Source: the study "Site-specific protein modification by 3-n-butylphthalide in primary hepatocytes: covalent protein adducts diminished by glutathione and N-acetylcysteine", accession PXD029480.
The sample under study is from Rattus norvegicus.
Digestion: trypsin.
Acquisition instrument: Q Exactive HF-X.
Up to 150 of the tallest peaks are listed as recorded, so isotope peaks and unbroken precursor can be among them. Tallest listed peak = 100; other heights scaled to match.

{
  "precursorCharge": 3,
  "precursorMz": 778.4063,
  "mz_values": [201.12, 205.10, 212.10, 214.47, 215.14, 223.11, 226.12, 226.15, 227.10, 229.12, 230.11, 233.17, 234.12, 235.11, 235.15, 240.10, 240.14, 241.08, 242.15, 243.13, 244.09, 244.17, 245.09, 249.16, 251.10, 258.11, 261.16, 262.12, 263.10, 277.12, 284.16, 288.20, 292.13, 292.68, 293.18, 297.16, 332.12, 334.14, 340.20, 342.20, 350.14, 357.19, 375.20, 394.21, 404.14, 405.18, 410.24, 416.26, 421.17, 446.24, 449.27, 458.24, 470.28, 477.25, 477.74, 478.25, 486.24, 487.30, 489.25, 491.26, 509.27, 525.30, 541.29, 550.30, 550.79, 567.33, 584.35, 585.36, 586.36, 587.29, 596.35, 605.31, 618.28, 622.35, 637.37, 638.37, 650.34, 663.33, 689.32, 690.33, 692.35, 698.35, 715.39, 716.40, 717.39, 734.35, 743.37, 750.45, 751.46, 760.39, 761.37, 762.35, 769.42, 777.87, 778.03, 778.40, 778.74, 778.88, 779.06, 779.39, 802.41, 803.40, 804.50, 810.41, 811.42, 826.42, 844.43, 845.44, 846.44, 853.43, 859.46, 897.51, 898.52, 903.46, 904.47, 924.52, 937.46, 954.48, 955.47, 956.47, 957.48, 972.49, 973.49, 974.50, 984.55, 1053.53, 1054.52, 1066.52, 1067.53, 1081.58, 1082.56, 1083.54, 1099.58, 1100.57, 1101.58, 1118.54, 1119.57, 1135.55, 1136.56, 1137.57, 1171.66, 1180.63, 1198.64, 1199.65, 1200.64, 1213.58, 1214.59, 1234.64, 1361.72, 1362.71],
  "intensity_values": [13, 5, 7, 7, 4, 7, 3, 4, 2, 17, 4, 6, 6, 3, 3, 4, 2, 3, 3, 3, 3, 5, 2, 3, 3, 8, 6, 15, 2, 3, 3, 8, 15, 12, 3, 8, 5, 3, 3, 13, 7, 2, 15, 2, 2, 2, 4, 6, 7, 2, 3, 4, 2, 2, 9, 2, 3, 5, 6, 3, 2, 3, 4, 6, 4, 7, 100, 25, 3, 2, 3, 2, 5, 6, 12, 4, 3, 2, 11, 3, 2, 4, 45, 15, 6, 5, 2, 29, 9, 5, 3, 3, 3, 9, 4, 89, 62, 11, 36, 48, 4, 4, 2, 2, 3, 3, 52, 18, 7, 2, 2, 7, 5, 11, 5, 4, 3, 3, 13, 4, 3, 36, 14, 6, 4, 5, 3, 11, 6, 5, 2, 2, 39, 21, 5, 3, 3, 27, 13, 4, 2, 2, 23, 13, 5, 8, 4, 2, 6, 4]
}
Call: KPNPSLLFSDVYQEMPAQLR, firm
PTMs: none
Explained intensity: 59%
Bonds covered: 15 of 19
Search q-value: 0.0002
Protein's organism: Rattus norvegicus
Order not shown by the fragments: K1-P2, P4-L6, L19-R20
Fragment annotation: 242.15 = internal QL, 258.11 = internal QE, 261.16 = internal LF, 284.16 = y5-NH3++, 288.20 = y2+, 292.13 = internal YQ, 292.68 = y5++, 293.18 = y5++ isotope, 340.20 = b3+, 410.24 = internal PAQL, 416.26 = y3+, 421.17 = internal YQE, 449.27 = b8++, 470.28 = y4-NH3+, 477.74 = y8-H2O++, 487.30 = y4+, 509.27 = internal PNPSL, 541.29 = b10-H2O++, 550.30 = b10++, 567.33 = y5-NH3+, 584.35 = y5+, 622.35 = internal PNPSLL, 637.37 = b6+, 638.37 = b6+ isotope, 715.39 = y6+, 716.40 = y6+ isotope, 750.45 = b7+, 751.46 = b7+ isotope, 778.40 = precursor+++, 778.74 = precursor+++ isotope, 826.42 = y7-H2O+, 844.43 = y7+, 845.44 = y7+ isotope, 846.44 = y7+ 2nd isotope, 897.51 = b8+, 898.52 = b8+ isotope, 954.48 = y8-H2O+, 955.47 = y8-NH3+, 956.47 = y8-NH3+ isotope, 957.48 = y8-NH3+ 2nd isotope, 972.49 = y8+, 973.49 = y8+ isotope, 974.50 = y8+ 2nd isotope, 984.55 = b9+, 1054.52 = y18++, 1081.58 = b10-H2O+, 1082.56 = b10-NH3+, 1099.58 = b10+, 1118.54 = y9-NH3+, 1135.55 = y9+, 1136.56 = y9+ isotope, 1137.57 = y9+ 2nd isotope, 1180.63 = b11-H2O+, 1198.64 = b11+, 1199.65 = b11+ isotope, 1234.64 = y10+, 1361.72 = b12+